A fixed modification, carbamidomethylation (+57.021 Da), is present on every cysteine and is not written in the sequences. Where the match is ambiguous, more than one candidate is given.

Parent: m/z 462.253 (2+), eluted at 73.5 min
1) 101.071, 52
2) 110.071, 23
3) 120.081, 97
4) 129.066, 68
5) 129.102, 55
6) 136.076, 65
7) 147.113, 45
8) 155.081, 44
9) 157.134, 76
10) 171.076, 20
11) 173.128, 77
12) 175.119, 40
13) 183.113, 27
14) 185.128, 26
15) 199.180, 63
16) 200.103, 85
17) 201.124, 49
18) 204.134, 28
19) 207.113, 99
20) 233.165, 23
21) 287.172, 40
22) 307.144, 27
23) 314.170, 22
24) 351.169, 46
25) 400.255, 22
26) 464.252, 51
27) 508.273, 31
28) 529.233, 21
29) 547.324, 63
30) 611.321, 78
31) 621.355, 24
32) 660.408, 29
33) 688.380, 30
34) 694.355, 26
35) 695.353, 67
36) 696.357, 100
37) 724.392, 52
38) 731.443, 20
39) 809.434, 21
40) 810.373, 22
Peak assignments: 147.113 -> y1+, 204.134 -> y2+, 351.169 -> y3+, 464.252 -> y4+, 611.321 -> y5+, 129.066 -> b2+, 200.103 -> b3+, 129.102 -> y1-H2O+, 287.172 -> y3-CH4SO+, 400.255 -> y4-CH4SO+, 547.324 -> y5-CH4SO+, 660.408 -> y6-CH4SO+, 731.443 -> y7-CH4SO+, 101.071 -> a2+, 120.081 -> immonium F
Interpretation: GAALFLM[Oxidation]GK
Certainty: 99%
Also possible: none
Formula: C42H70N10O11S
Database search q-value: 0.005
Neutral mass: 922.491 Da
Order taken from the database: G1-A2

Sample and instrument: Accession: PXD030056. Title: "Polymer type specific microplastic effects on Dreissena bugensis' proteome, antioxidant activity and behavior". The sample under study is from Dreissena rostriformis bugensis. Sample details: material: digestive gland. Protein cleavage by trypsin. Instrument = Q Exactive HF-X.